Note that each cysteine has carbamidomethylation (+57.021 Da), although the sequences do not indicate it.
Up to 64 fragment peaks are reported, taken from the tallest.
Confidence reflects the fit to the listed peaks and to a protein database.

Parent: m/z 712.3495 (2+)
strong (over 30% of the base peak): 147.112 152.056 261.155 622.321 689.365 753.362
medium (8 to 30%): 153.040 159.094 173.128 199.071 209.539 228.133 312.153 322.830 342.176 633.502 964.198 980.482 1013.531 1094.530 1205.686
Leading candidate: ESLNNLMTM[Oxidation]LNK
Chance of being right: 95%
Not ruled out: none
Elemental formula: C58H102N16O21S2; Theoretical neutral mass: 1422.6847 Da; Precursor mass error: -0.2 ppm; Cleavages seen: 6 of 11; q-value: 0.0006; Species: Caenorhabditis elegans; Stretches of unproven order: E1-L3, N5-L6, T8-L10
Identified fragments: {"y6": 753.362, "y5": 622.321, "y1": 147.112, "y2": 261.155, "y6-64": 689.365, "b2-18": 199.071, "int LN": 228.133, "b3-18": 312.153, "int LNN": 342.176, "y9": 1094.530, "y8": 980.482}

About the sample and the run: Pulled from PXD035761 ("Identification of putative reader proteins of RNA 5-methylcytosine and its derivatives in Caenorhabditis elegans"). The sample analysed here came from Caenorhabditis elegans. Sample details: material: whole worm lysate, RNA bait pulldown; time: gravid adult; medium: NGM plates with E. coli HB101. Peptides were generated by digestion with trypsin. The peptides were measured on Q Exactive. Note that fragments of known charge are reported as if singly charged.